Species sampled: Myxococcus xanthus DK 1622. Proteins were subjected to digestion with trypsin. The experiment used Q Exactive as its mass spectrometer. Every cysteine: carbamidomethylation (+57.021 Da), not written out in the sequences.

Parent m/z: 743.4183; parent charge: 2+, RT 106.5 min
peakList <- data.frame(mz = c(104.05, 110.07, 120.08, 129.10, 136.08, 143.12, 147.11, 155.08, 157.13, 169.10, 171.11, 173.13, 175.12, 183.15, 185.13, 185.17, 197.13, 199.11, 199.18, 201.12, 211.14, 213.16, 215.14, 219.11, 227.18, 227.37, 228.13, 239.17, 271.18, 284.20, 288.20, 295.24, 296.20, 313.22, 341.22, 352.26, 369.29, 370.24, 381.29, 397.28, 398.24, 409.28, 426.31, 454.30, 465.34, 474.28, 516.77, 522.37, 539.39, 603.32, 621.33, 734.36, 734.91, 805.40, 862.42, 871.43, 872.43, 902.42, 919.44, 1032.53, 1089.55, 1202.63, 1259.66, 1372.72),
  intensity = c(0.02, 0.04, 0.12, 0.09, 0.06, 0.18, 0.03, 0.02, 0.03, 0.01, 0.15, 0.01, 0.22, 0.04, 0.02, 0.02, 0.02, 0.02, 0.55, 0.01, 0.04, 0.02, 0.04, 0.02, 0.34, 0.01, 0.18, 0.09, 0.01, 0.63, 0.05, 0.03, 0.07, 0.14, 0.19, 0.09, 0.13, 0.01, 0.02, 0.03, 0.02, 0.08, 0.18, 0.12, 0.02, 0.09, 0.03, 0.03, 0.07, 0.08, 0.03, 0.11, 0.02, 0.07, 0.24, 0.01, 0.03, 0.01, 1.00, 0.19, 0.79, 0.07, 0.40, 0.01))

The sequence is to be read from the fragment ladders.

The 2+ precursor ion, m/z 743.4183, has neutral mass 1484.822 Da.

y series from the C-terminal end, starting value H2O + H+ (19.018):
y1 175.12: +156.10 = R
y2 288.20: +113.08 = L/I
y3 474.28: +186.08 = W
y4 603.32: +129.04 = E
y5 734.36: +131.04 = M
y6 805.40: +71.04 = A
y7 862.42: +57.02 = G
y8 919.44: +57.02 = G
y9 1032.53: +113.09 = L/I
y10 1089.55: +57.02 = G
y11 1202.63: +113.08 = L/I
y12 1259.66: +57.03 = G
Last y -> MH+ (whole peptide): 226.17 = perhaps L/I + L/I

b-ion ladder, read starting at the N-terminus, from a single proton (1.007):
b2 227.18: +226.17 = perhaps L/I + L/I
b3 284.20: +57.02 = G
b4 397.28: +113.08 = L/I
b5 454.30: +57.02 = G

Partial sequence: (226.17 Da)GLGLGGAMEWLR. L is written for L/I.

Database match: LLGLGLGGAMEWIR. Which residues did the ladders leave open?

The gap of 226.17 is LL, calculated 226.168.
Total: 1484.817 Da calculated, 1484.822 Da from the precursor.

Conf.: confident
Explained peaks:
m/z 104.05: imm M
m/z 143.12: internal-LG-CO
m/z 171.11: internal-LG
m/z 175.12: y1
m/z 199.18: a2
m/z 227.18: b2
m/z 228.13: internal-GLG
m/z 271.18: y2-NH3
m/z 284.20: b3
m/z 288.20: y2
m/z 341.22: internal-LGLG
m/z 369.29: a4
m/z 397.28: b4
m/z 426.31: a5
m/z 454.30: b5
m/z 474.28: y3
m/z 516.77: y9^2
m/z 603.32: y4
m/z 621.33: y12-H2O^2
m/z 734.36: y5
m/z 805.40: y6
m/z 862.42: y7
m/z 902.42: y8-NH3
m/z 919.44: y8
m/z 1032.53: y9
m/z 1089.55: y10
m/z 1202.63: y11
m/z 1259.66: y12